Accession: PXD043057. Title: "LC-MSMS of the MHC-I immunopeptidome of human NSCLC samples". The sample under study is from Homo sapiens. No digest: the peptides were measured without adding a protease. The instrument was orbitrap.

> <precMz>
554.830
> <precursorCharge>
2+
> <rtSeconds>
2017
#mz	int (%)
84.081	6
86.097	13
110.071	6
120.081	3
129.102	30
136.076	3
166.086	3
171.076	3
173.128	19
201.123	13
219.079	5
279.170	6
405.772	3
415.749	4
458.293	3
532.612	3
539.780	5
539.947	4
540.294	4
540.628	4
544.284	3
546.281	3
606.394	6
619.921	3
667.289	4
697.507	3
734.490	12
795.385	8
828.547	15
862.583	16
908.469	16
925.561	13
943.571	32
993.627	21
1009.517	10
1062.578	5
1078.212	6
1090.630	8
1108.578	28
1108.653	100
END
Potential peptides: {"DMKKKAKLF": "99%"}
Modified residues: none
Chemical formula: C51H89N13O12S
Cleavages seen: 6 of 8
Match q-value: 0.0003
Protein match: Actin-binding LIM protein 1 (ABLIM1, O14639)
Observed mass: 1107.645 Da
Order not fixed by the main ion series: K5-K7
Assigned peaks: {"1108.653": "precursor", "943.571": "b8", "993.627": "y8", "862.583": "y7", "86.097": "imm L/I", "925.561": "b8-H2O", "734.490": "y6", "84.081": "imm K-NH3", "279.170": "y2", "606.394": "y5", "219.079": "a2", "415.749": "b7++", "120.081": "imm F", "166.086": "y1"}